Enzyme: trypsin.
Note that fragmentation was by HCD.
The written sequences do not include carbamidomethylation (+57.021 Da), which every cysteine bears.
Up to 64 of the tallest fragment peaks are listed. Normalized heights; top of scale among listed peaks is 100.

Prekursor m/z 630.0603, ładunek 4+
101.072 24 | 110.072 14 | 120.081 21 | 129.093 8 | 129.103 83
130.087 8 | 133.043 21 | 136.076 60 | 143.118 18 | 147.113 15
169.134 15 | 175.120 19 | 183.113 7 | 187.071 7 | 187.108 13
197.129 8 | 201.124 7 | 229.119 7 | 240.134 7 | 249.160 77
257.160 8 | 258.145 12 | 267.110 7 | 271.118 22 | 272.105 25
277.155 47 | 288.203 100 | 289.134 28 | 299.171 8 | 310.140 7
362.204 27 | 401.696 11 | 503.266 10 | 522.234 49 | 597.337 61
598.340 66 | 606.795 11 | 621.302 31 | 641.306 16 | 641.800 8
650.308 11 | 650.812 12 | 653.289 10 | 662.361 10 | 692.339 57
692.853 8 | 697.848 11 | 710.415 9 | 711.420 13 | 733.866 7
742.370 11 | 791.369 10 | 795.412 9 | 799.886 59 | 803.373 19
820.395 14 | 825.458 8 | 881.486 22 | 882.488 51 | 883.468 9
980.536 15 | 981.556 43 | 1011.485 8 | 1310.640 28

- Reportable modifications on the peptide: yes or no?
  No.

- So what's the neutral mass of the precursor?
  In daltons, 2516.212, from (m/z − 1.00728) × 4.

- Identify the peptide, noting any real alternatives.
  CKPVNTFVHESLADVQAVCSQK - confident

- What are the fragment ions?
  Q immonium 101.072, H immonium 110.072, F immonium 120.081, y1-18 129.103, y1-17 130.087, a1 133.043, y1 147.113, y2-18 257.160, y2-17 258.145, b2-18 271.118, b2-17 272.105, b2 289.134, int(VQA) 299.171, y3 362.204, y7-18(2+) 401.696, y4 522.234, b10(2+) 606.795, y5 621.302, b11-18(2+) 641.306, b11-17(2+) 641.800, b11(2+) 650.308, b11(2+)+i 650.812, y6 692.339, b12-18(2+) 697.848, b13-17(2+) 733.866, b13(2+) 742.370, b14-17(2+) 791.369, b14(2+) 799.886, y7-17 803.373, y7 820.395

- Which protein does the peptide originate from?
  Ribonuclease pancreatic (RNASE1, P61823, Bos taurus), residues 66 to 87.